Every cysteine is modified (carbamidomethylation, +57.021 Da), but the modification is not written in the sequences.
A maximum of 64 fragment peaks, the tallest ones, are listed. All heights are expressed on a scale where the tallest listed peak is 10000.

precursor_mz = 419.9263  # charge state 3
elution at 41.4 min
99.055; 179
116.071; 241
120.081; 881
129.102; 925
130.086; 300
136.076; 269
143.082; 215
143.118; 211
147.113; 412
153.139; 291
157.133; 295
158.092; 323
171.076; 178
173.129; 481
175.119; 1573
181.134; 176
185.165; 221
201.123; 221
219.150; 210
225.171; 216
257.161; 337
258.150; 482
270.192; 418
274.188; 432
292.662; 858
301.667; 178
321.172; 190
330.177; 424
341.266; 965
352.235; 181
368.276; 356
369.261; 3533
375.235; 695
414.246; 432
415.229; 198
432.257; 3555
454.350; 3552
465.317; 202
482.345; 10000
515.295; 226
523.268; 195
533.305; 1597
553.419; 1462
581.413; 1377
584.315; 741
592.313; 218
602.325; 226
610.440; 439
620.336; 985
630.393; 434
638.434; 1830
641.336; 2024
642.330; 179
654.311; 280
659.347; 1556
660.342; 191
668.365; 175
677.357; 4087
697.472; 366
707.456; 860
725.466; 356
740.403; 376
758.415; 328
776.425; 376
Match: RLVLVGSTGTVR
P(correct): 0.99
Formula: C54H100N18O16
Monoisotopic mass: 1256.7565 Da
Error: +0.5 ppm
Intensity explained: 79%
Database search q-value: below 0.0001
Residues the ladder does not order: R1-L2
Peak identities: y1-NH3 158.092; internal TV-CO 173.129; y1 175.119; internal TV 201.123; y2-NH3 257.161; y5-H2O^2 258.150; b2 270.192; y2 274.188; y6-H2O^2 301.667; y7-H2O^2 330.177; a3 341.266; b3-NH3 352.235; b3 369.261; y3 375.235; p-NH3^3 414.246; y4-NH3 415.229; y4 432.257; a4 454.350; b4-NH3 465.317; b4 482.345; y5-H2O 515.295; y5 533.305; a5 553.419; b5 581.413; y6-H2O 602.325; a6 610.440; y6 620.336; b6 638.434; y7-H2O 659.347; y7 677.357; a7 697.472; b7-H2O 707.456; b7 725.466; y8-H2O 758.415; y8 776.425

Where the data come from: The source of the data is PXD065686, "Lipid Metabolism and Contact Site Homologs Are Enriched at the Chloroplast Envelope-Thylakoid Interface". Organism: Lathyrus oleraceus. Sample conditions: material: chloroplast membrane fraction; extract: sucrose gradient membrane fraction, in-gel tryptic digest. The digest was prepared with trypsin. Instrument = Orbitrap Eclipse.